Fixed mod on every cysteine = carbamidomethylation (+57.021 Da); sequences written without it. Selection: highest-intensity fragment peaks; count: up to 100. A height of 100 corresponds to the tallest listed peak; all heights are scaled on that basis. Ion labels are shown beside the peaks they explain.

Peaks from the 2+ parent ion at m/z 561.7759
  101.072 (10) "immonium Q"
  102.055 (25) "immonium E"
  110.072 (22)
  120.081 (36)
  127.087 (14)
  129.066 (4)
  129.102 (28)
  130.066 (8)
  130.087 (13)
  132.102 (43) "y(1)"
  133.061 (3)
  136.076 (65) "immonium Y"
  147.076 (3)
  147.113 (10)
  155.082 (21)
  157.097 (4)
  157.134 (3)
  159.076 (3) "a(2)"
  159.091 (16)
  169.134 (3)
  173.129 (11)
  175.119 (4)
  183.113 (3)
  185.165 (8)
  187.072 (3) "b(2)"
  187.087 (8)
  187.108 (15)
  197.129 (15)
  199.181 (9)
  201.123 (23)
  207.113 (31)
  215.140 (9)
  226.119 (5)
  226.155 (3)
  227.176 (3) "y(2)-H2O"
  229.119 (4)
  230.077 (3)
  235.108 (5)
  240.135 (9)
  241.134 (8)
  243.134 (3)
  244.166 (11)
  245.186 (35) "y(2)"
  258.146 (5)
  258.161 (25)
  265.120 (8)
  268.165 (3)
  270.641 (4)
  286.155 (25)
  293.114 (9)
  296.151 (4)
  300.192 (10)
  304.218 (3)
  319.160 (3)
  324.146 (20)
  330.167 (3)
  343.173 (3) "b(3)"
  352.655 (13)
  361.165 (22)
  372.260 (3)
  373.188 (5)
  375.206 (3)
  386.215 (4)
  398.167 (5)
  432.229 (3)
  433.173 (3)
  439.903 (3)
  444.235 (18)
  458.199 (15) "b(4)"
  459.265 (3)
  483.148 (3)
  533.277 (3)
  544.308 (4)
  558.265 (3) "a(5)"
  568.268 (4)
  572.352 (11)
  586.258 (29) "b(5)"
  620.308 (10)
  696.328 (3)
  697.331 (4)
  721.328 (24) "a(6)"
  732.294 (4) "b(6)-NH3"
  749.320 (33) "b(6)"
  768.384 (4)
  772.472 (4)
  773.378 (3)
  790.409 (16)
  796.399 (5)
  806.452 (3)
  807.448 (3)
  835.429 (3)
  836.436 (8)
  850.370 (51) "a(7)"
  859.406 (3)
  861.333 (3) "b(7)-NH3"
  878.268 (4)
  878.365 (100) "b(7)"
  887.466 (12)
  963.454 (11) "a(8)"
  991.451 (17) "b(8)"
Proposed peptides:
  ADRDQYELL (prob. 99%)
Modified residues: none; Calculated mass: 1121.5353 Da; Mass error: +1.7 ppm; Bonds covered: 7 of 8; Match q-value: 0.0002; Protein: Serotransferrin (TF, P02787); Position in protein: 237-245; Neutral mass: 1121.537 Da; Termini: one end was not made by the enzyme; Residues whose order the peaks leave open: A1-D2

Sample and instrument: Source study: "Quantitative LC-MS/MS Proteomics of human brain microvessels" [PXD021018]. Taxon: Homo sapiens. Brain microvessel protein solubilised with sodium deoxycholate, FASP digestion with Lys-C and trypsin, C18 desalting; 180 min reversed-phase gradient on UltiMate 3000 nanoLC coupled to Q Exactive HF, positive mode data-dependent acquisition. Sample details: material: brain microvessels; extract: tryptic peptides (FASP). For digestion, trypsin was used. The peptide ions were fragmented by HCD; the mass spectrometer was Q Exactive HF.